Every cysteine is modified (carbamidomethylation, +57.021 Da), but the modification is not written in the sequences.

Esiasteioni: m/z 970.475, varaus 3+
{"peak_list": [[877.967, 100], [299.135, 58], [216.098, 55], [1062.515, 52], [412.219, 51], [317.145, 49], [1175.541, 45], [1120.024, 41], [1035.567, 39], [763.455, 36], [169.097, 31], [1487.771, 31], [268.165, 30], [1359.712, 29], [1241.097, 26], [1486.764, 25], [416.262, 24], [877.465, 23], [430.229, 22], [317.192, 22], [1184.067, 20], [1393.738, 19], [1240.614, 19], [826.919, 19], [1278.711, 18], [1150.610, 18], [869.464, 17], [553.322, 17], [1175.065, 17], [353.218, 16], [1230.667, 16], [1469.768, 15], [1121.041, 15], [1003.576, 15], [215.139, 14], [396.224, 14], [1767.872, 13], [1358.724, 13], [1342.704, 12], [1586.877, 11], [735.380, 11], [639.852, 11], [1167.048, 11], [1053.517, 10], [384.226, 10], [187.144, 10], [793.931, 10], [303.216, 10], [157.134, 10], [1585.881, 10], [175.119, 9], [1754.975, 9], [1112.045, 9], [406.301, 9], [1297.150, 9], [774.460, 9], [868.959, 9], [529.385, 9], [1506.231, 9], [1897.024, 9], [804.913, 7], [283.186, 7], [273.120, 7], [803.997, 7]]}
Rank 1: SQTLIQN(+0.98)GGEIDCVDKDGNTPLHVAAR (very strong, 99%)
Calculated monoisotopic mass: 2908.3985 Da; Intensity explained: 55%; Cleavages seen: 17 of 26; Protein's organism: Homo sapiens; Observed mass: 2908.403 Da; Residues whose order the peaks leave open: S1-Q2, G8-I11, C13-V14, G18-T20, P21-L22
Peaks accounted for:
ion	m/z
y1	175.119
y3	317.192
y4	416.262
y5	553.322
y7	763.455
y10	1035.567
y11	1150.610
y12	1278.711
y12^2	639.852
y13	1393.738
y15^2	826.919
y16	1767.872
y20^2	1062.515
y21^2	1120.024
y22^2	1184.067
y23^2	1240.614
y24^2	1297.150
b2	216.098
b3	317.145
b4	430.229
y20-18^2	1053.517
y22-18^2	1175.065
y22-17^2	1175.541
b3-18	299.135
b4-18	412.219
int(TL-28)	187.144
int(TL)	215.139
int(GNT)	273.120

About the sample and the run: The sample was sourced from Homo sapiens. The protease used was trypsin. Frag. method: HCD.